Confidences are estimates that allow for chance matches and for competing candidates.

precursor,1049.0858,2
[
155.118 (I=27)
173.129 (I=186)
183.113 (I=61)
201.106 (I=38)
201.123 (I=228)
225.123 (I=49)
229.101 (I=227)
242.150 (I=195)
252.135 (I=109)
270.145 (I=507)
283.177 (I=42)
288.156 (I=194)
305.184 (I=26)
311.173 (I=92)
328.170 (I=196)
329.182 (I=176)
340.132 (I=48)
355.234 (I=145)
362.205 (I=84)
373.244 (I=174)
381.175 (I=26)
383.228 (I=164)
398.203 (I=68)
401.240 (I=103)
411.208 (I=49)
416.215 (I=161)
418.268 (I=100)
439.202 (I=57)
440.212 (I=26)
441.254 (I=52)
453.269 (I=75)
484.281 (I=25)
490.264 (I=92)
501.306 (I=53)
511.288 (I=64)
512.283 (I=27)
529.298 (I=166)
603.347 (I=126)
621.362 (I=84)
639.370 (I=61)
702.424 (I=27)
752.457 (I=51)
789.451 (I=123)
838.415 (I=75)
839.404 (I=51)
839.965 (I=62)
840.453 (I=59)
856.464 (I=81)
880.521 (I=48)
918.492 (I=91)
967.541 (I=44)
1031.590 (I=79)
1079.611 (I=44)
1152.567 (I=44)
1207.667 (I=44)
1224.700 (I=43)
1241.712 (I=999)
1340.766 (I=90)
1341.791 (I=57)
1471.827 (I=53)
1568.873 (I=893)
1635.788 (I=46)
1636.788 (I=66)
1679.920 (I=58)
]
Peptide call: LSSLQPMVPLLESVIQSQK [0.99]
Calculated mass: 2096.1551 Da
Bonds covered: 13 of 18
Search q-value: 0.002
Species: Paracoccus denitrificans
Order not fixed by the main ion series: L1-S2, M7-V8, P9-L10, S17-K19
Peak annotations:
362.205	y3
490.264	y4
603.347	y5
702.424	y6
789.451	y7
918.492	y8
1031.590	y9
1241.712	y11
621.362	y11^2
1471.827	y13
1568.873	y14
201.123	b2
288.156	b3
401.240	b4
529.298	b5
856.464	b8
1224.700	y11-17
1679.920	y15-17
839.965	y15-18^2
840.453	y15-17^2
183.113	b2-18
270.145	b3-18
383.228	b4-18
511.288	b5-18
173.129	a2
373.244	a4
501.306	a5
201.106	int(PM-28)
229.101	int(PM)
242.150	int(LQ)
311.173	int(SLQ-18)
328.170	int(PMV)
329.182	int(SLQ)
416.215	int(SSLQ)
441.254	int(MVPL)
453.269	int(PLLE)
639.370	int(PLLESV)

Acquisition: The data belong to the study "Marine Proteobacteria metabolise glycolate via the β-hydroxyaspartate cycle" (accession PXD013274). Biological source: Paracoccus denitrificans PD1222. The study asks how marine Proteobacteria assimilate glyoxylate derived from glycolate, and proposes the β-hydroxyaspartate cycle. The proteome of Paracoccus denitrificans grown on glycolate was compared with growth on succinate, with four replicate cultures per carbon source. Sample details: strain: PD1222; material: cells; time: mid-exponential phase; extract: SDS lysate, tryptic peptides (SP3). For digestion, trypsin was used. Which instrument? Q Exactive.